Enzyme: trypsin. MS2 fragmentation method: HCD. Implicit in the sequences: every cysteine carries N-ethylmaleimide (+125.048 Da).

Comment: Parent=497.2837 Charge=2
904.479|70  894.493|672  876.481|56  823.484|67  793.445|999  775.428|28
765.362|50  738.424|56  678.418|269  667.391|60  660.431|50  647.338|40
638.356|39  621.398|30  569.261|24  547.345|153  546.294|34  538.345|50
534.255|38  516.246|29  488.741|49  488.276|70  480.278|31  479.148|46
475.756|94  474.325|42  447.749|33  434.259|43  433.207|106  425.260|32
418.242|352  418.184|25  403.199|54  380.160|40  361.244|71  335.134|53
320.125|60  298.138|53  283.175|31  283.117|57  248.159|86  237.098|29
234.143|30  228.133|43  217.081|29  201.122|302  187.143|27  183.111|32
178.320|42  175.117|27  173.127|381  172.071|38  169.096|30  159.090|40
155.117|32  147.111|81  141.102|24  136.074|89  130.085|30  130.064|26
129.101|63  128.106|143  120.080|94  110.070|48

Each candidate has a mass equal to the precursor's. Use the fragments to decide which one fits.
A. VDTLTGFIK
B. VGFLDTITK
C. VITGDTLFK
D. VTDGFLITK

Answer D: VTDGFLITK. Series b and y, matched ions: 5 for A, 5 for B, 3 for C and 10 for D.

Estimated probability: 99%
Fragment assignments: immonium F 120.08, y1-H2O 129.10, y1-NH3 130.09, y1 147.11, a2 173.13, b2-H2O 183.11, b2 201.12, internal-TD 217.08, y2 248.16, b3-H2O 298.14, internal-DGF 320.13, y3 361.24, internal-DGFL 433.21, y8++ 447.75, y4 474.33, p-H2O++ 488.28, y5 621.40, y6 678.42, y7-H2O 775.43, y7 793.45, y8-H2O 876.48, y8 894.49